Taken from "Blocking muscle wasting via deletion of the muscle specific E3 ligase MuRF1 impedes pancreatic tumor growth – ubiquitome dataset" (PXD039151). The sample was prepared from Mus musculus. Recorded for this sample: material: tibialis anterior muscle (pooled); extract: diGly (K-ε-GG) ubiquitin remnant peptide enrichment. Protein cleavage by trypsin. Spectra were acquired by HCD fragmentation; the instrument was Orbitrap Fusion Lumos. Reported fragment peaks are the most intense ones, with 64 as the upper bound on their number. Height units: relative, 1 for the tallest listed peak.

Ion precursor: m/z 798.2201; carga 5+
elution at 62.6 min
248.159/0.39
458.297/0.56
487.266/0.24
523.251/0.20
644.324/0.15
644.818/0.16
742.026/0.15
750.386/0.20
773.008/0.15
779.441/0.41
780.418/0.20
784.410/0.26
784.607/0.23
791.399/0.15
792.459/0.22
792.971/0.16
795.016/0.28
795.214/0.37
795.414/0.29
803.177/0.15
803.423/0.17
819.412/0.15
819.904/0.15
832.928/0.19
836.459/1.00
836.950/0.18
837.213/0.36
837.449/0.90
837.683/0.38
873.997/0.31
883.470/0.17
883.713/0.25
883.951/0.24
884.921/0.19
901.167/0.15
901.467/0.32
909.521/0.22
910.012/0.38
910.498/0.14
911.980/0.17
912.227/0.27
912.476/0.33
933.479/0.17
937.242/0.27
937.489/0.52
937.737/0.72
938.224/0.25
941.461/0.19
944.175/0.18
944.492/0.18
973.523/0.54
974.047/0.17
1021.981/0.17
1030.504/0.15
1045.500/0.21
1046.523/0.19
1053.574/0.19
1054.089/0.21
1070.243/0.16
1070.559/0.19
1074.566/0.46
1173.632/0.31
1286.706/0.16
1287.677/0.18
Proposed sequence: AGLTNWHAGHIEVGHGMIC(cam)KAYAILLVTHGPSHPITK
Posterior probability: 90%
Formula: C180H280N52O47S2; Theoretical neutral mass: 3986.0560 Da; Intensity explained: 35%; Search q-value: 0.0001; Precursor neutral mass: 3986.064 Da; Order not shown by the fragments: A1-H10, I11-E12, V13-G16, C19-K20, A23-L25, P31-H33, P34-I35, T36-K37
Peaks accounted for: 836.459: y8; 458.297: y4; 973.523: y9; 1074.566: y10; 779.441: y7; 248.159: y2; 873.997: y16^2; 1173.632: y11; 487.266: y9^2; 909.521: y17^2; 792.459: y15^2; 1045.500: b10; 523.251: b10^2; 941.461: b18^2; 1053.574: y19^2; 884.921: b17^2; 1286.706: y12; 819.412: b16^2; 644.324: b12^2